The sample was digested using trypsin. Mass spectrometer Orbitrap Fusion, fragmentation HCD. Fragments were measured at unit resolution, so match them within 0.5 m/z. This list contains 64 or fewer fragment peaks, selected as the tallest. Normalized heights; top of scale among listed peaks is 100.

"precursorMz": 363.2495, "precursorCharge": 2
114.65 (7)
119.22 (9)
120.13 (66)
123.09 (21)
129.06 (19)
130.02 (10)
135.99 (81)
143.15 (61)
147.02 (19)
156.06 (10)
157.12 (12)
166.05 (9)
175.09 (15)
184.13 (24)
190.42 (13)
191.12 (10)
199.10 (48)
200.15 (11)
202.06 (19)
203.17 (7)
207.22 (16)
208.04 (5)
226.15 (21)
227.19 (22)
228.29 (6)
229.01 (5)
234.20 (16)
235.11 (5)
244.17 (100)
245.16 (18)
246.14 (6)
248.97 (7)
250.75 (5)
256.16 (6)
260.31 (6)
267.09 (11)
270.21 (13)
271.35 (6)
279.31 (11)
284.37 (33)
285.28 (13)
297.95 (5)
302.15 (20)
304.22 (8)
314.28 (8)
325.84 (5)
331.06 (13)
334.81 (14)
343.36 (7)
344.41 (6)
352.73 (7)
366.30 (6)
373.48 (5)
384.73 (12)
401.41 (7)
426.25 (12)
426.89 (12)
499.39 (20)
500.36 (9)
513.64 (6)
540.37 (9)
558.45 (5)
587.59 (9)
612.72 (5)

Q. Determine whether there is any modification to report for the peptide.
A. None to report.

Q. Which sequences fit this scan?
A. LLGVVPK 99%

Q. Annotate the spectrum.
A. [(147.02, "y1"), (244.17, "y2"), (343.36, "y3"), (499.39, "y5"), (227.19, "b2"), (284.37, "b3"), (129.06, "y1-18"), (226.15, "y2-18"), (199.10, "a2"), (256.16, "a3"), (500.36, "y5 13C")]

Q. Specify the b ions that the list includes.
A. b2 and b3.

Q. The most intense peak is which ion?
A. m/z 244.17 is y2: the last 2 residues (PK), charge 1+.

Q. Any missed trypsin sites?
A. Zero missed sites.

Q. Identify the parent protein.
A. Glutamine-dependent NAD(+) synthetase (nadE, A0AAX3WF61), residues 126 to 132.